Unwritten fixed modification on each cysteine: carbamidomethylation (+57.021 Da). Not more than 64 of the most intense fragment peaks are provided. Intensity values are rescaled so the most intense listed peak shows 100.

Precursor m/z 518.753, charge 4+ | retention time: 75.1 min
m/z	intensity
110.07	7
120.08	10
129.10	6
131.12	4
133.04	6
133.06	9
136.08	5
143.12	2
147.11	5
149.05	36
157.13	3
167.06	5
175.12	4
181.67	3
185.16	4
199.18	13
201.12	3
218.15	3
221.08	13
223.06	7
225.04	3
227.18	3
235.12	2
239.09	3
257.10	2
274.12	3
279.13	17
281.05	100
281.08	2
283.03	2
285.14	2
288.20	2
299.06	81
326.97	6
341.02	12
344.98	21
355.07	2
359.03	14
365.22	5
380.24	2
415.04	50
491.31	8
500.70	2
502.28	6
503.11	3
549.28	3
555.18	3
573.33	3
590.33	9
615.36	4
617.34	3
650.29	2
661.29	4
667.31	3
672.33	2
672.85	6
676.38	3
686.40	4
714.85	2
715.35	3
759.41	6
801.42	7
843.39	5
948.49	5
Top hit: ILCPCHQSQFDALHFAK - 90%
PTMs: only the fixed ones | Explained intensity: 17% | Backbone bonds with an ion: 11 of 16 | Protein: Cytochrome bc1 complex Rieske iron-sulfur subunit (qcrA, P9WH23) | Position in protein: 370-386 | Protein's organism: Mycobacterium tuberculosis
Fragment assignments:
y1: 147.11
y2: 218.15
y3: 365.22
y4: 502.28
y5: 615.36
y6: 686.40
y7: 801.42
y8: 948.49
y12²⁺: 714.85
y14²⁺: 843.39
b2: 227.18
y1-H2O: 129.10
y2-NH3: 201.12
a2: 199.18
immonium H: 110.07
immonium F: 120.08
immonium C(cam): 133.04
y12²⁺ iso1: 715.35

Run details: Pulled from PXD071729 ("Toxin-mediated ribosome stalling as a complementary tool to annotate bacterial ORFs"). Species of origin: Mycobacterium tuberculosis H37Rv. Digest: trypsin. Measurements were performed with Orbitrap Eclipse as the instrument.